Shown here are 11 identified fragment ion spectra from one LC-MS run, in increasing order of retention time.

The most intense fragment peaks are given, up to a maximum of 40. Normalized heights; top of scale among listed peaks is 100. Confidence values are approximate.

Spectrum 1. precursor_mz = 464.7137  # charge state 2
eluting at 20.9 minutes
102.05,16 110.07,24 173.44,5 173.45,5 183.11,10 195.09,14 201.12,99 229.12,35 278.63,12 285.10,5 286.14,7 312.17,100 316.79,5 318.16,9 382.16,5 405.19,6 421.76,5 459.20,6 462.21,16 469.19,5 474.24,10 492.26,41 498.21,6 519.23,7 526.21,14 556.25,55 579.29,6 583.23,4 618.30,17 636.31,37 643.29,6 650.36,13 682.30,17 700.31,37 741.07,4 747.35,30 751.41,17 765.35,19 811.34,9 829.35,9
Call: VEGSPM[Oxidation]HGV [0.99]
Peak labels:
y3: 312.17
y4: 459.20
y5: 556.25
y5(2+): 278.63
y6: 643.29
y7: 700.31
y8: 829.35
b2: 229.12
b3: 286.14
b8: 811.34
y5-CH4SO: 492.26
y6-CH4SO: 579.29
y7-CH4SO: 636.31
y7-H2O: 682.30
y8-CH4SO: 765.35
b8-CH4SO: 747.35
a2: 201.12
internal HG: 195.09
internal M[Oxidation]H: 285.10
internal PM[Oxidation]H: 382.16
internal SPM[Oxidation]H: 469.19
immonium E: 102.05
immonium H: 110.07

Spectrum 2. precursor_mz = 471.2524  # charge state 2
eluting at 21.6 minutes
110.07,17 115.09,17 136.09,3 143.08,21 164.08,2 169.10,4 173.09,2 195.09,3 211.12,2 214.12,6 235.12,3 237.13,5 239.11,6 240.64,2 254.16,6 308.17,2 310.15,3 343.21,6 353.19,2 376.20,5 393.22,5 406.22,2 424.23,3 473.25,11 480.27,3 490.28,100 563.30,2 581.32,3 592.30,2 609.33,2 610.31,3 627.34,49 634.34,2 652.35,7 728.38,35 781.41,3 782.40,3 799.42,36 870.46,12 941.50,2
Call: AAATHPRAF [0.99]
Peak labels:
y3: 393.22
y4: 490.28
y5: 627.34
y6: 728.38
y7: 799.42
y8: 870.46
b2: 143.08
b3: 214.12
b7(2+): 353.19
y3-NH3: 376.20
y4-NH3: 473.25
y5-NH3: 610.31
y7-H2O: 781.41
y7-NH3: 782.40
a2: 115.09
precursor: 941.50
internal AT: 173.09
internal TH-CO: 211.12
internal HP: 235.12
internal TH: 239.11
internal PR: 254.16
internal ATH: 310.15
immonium H: 110.07

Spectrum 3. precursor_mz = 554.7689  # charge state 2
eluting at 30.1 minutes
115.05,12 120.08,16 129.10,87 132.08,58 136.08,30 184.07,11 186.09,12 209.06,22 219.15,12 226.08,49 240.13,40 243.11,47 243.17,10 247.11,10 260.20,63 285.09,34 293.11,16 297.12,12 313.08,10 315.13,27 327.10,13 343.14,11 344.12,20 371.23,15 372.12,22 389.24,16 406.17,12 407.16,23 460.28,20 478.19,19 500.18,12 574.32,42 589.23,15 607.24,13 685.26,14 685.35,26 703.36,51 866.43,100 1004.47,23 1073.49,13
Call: NQYENAEKL [0.99]
Peak labels:
y2: 260.20
y3: 389.24
y4: 460.28
y5: 574.32
y6: 703.36
y7: 866.43
b2: 243.11
b3: 406.17
y2-NH3: 243.17
y3-H2O: 371.23
y6-H2O: 685.35
b2-NH3: 226.08
internal NA: 186.09
internal YE: 293.11
internal ENA-H2O: 297.12
internal ENA: 315.13
internal YEN: 407.16
internal YENA: 478.19
immonium Y: 136.08

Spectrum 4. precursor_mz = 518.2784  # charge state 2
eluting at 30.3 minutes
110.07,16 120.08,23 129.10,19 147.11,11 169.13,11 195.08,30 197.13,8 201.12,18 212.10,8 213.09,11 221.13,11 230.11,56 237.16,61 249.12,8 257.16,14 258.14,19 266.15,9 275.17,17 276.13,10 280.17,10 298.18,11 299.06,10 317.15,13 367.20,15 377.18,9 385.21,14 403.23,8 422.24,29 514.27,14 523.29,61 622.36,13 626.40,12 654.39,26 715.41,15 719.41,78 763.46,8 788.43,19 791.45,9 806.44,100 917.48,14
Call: TQSPVTFQK [0.99]
Peak labels:
y1: 147.11
y2: 275.17
y3: 422.24
y4: 523.29
y5: 622.36
y6: 719.41
y7: 806.44
b2: 230.11
b3: 317.15
y1-H2O: 129.10
y2-H2O: 257.16
y2-NH3: 258.14
y7-H2O: 788.43
y8-NH3: 917.48
b2-H2O: 212.10
b2-NH3: 213.09
internal PV-CO: 169.13
internal PV: 197.13
internal VT: 201.12
internal TF-CO: 221.13
internal TF: 249.12
internal FQ: 276.13
internal PVT-H2O: 280.17
internal PVT: 298.18
internal TFQ: 377.18
internal SPVT: 385.21
immonium F: 120.08

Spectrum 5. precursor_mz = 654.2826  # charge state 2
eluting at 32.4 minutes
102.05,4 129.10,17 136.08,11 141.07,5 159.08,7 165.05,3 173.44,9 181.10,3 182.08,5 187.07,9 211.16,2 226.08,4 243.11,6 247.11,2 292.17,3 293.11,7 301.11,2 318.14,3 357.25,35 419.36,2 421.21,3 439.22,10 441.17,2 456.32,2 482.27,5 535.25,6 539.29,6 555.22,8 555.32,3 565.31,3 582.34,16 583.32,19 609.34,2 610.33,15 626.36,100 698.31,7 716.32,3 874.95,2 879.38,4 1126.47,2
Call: GENQYNYKEY [0.99]
Peak labels:
y1: 182.08
y3: 439.22
y5: 716.32
y6: 879.38
b2: 187.07
b3: 301.11
b9: 1126.47
y2-H2O: 293.11
y3-H2O: 421.21
y5-H2O: 698.31
a2: 159.08
internal YNY: 441.17
internal NYKE: 535.25
immonium E: 102.05
immonium Y: 136.08

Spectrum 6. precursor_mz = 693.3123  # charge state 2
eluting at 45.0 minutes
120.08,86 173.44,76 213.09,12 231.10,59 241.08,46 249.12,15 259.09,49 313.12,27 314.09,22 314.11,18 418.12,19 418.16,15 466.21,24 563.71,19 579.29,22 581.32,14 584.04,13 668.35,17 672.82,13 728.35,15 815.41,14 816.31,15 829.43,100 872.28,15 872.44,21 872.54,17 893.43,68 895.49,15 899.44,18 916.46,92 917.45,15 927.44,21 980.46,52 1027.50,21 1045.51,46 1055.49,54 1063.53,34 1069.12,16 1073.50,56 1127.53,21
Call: EEFSPRQAQM[Oxidation]F [0.90]
Peak labels:
y2: 313.12
y7: 893.43
y8: 980.46
y9: 1127.53
b2: 259.09
b9: 1073.50
y2-CH4SO: 249.12
y7-CH4SO: 829.43
y8-CH4SO: 916.46
y9-CH4SO: 1063.53
b2-H2O: 241.08
b8-H2O: 927.44
b9-H2O: 1055.49
a2: 231.10
a9: 1045.51
internal PRQAQ: 581.32
internal PRQAQM[Oxidation]: 728.35
immonium F: 120.08

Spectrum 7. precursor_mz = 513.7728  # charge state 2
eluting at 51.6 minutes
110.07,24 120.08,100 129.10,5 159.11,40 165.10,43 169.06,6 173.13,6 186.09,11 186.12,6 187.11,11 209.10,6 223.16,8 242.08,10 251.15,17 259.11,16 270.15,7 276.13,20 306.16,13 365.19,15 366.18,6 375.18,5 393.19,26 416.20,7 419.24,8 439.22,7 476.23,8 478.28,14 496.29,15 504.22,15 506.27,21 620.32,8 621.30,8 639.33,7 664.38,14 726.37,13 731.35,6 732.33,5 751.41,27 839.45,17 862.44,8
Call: FQSPAHINL [0.90]
Peak labels:
y4: 496.29
y6: 664.38
y7: 751.41
b2: 276.13
y4-H2O: 478.28
y8-NH3: 862.44
b2-NH3: 259.11
b8-H2O(2+): 439.22
internal PAH: 306.16
internal HIN: 365.19
internal SPAH: 393.19
internal PAHI: 419.24
immonium H: 110.07
immonium F: 120.08

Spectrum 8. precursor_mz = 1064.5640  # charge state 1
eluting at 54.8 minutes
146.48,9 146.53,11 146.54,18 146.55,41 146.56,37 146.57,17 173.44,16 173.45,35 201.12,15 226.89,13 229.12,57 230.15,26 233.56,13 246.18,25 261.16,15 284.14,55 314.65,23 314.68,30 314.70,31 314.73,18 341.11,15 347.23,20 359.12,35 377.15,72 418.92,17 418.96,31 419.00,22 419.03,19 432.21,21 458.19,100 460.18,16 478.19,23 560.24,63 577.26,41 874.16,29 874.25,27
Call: VENDFLTKV [0.98]
Peak labels:
y2: 246.18
y3: 347.23
b2: 229.12
b4: 458.19
a2: 201.12
internal END-H2O: 341.11
internal END: 359.12
internal NDF: 377.15

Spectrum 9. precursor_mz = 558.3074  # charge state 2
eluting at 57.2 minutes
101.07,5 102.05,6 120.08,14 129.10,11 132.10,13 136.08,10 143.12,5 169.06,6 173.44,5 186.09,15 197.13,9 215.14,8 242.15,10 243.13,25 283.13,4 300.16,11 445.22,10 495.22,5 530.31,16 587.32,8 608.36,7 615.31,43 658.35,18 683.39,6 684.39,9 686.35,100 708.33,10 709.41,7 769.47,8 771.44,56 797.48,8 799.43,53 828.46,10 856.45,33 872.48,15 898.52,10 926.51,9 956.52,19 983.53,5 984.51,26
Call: RELSEALGQI [0.99]
Peak labels:
y1: 132.10
b5: 615.31
b6: 686.35
b7: 799.43
b8: 856.45
b9: 984.51
y2-H2O: 242.15
y2-NH3: 243.13
y3-NH3: 300.16
a5: 587.32
a6: 658.35
a7: 771.44
a8: 828.46
a9: 956.52
internal GQ: 186.09
immonium E: 102.05

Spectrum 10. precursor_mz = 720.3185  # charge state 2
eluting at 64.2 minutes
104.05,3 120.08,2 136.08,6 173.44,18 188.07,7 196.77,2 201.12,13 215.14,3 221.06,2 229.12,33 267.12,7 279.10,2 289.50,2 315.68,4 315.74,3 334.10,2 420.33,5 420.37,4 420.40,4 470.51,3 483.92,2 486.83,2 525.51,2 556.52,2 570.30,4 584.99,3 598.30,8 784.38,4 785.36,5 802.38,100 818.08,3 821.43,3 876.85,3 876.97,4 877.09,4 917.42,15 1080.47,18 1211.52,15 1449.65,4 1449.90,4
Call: VEMYDPTRNEW [0.90]
Peak labels:
y6: 802.38
y7: 917.42
y8: 1080.47
y9: 1211.52
b2: 229.12
y6-H2O: 784.38
y6-NH3: 785.36
a2: 201.12
internal YD: 279.10
internal PTRNE: 598.30
immonium M: 104.05
immonium Y: 136.08

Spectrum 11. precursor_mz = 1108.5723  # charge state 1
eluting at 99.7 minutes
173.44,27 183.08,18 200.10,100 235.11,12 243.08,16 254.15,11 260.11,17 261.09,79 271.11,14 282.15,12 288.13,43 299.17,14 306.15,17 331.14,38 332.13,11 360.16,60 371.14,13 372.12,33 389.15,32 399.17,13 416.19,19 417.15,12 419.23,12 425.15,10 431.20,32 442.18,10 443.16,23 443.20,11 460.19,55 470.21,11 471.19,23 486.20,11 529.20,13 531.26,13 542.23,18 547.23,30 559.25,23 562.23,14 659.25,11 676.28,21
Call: AQMEVASFLL [0.90]
Peak labels:
b2: 200.10
b3: 331.14
b4: 460.19
b5: 559.25
b5-NH3: 542.23
a5: 531.26
internal ASF-H2O: 288.13
internal ASF: 306.15
internal MEV: 360.16
internal QME-H2O: 371.14
internal QME: 389.15
internal ASFL: 419.23
internal MEVA: 431.20

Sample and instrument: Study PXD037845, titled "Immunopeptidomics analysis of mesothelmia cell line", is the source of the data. Material from Homo sapiens was analysed. The peptides under study were measured in the absence of a protease digestion step. Acquired on Orbitrap Fusion.